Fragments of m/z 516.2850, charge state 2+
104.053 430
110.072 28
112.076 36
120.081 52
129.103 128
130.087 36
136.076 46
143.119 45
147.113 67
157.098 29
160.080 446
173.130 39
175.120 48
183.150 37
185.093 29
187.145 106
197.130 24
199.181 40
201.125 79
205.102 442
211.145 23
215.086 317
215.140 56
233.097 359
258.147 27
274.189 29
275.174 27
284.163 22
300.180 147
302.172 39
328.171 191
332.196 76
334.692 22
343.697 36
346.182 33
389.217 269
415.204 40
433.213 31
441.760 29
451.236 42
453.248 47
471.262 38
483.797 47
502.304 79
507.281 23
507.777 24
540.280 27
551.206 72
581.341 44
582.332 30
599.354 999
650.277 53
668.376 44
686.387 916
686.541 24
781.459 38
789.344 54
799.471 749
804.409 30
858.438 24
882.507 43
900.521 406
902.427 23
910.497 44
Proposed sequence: MTLSPIGGQK 99%
Source protein: 30S ribosomal protein S1 (C3Y92_12240, A0A4P6HRL5); Residues: 443-452; Neutral mass: 1030.555 Da; Order taken from the database: none
Fragment annotation: 104.053 -> immonium M, 129.103 -> y1-H2O, 130.087 -> y1-NH3, 147.113 -> y1, 157.098 -> int SP-CO, 173.130 -> int LS-CO, 183.150 -> int PI-CO, 185.093 -> int SP, 187.145 -> int TL-CO, 197.130 -> int TL-H2O, 201.125 -> int LS, 205.102 -> a2, 211.145 -> int PI, 215.086 -> b2-H2O, 215.140 -> int TL, 233.097 -> b2, 258.147 -> y2-NH3, 275.174 -> y2, 284.163 -> int TLS-H2O, 300.180 -> y6²⁺, 302.172 -> int TLS, 328.171 -> b3-H2O, 332.196 -> y3, 334.692 -> y7-H2O²⁺, 343.697 -> y7²⁺, 346.182 -> b3, 389.217 -> y4, 415.204 -> b4-H2O, 433.213 -> b4, 441.760 -> y9-H2O²⁺, 453.248 -> int PIGGQ, 502.304 -> y5, 507.281 -> precursor-H2O²⁺, 582.332 -> y6-NH3, 599.354 -> y6, 668.376 -> y7-H2O, 686.387 -> y7, 781.459 -> y8-H2O, 799.471 -> y8, 882.507 -> y9-H2O, 900.521 -> y9

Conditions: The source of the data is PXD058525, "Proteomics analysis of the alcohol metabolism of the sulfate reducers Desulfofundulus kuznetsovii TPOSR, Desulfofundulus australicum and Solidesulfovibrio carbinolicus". Conditions of this sample: material: cells; genotype: wild type; treatment: electron donor: methanol; dose: 20 mM; medium: sulfate basal medium with cobalt and vitamin B12; time: mid-exponential phase. The sample was digested using trypsin. These are HCD spectra acquired on Orbitrap Exploris 480.